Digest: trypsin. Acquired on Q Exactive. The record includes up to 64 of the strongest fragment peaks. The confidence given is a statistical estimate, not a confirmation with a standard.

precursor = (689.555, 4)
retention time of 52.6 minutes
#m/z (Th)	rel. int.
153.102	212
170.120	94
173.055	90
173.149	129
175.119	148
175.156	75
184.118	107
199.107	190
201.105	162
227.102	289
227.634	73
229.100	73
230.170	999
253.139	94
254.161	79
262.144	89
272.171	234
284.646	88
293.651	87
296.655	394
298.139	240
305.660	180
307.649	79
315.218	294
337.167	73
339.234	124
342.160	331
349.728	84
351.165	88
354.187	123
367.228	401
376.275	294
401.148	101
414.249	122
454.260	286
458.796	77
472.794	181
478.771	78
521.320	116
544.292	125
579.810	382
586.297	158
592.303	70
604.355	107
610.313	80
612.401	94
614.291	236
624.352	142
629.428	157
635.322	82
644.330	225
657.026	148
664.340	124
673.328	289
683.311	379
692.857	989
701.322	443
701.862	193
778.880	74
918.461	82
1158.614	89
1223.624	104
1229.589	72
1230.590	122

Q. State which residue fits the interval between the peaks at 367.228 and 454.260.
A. The peaks are 87.032 apart, matching serine (S) with residue mass 87.032.

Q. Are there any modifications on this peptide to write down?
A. Yes, as follows: a TMT 6/10/11-plex tag on the N-terminus, carbamidomethylation on C3, phosphorylation on S17 and a TMT 6/10/11-plex tag on K20.

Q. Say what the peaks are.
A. y1 (376.275), y3 (629.428), y3++ (315.218), b1 (367.228), b1++ (184.118), b2 (454.260), b2++ (227.634), b3 (614.291), b3++ (307.649), b4 (701.322), b4++ (351.165), y3-NH3 (612.401), y4-H3PO4++ (349.728), y5-H3PO4++ (414.249), y6-H3PO4++ (478.771), y7-H3PO4++ (544.292), y8-H3PO4 (1158.614), y8-H3PO4++ (579.810), y9-H3PO4++ (644.330), y10-H3PO4++ (692.857), y12-H3PO4++ (778.880), b4-H2O (683.311), b4-H2O++ (342.160), a1 (339.234), a3 (586.297), a4 (673.328), int(GD) (173.055), int(PE-CO) (199.107), int(PM-CO) (201.105), int(PE) (227.102), int(PM) (229.100), int(PR) (254.161), int(PEA) (298.139), int(PMGD) (401.148), cleaved tag (230.170)

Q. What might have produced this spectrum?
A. (+229.16)-HSC(+57.02)SPMGDGDPEAMEES(+79.97)PRK(+229.16)
ID confidence: 99%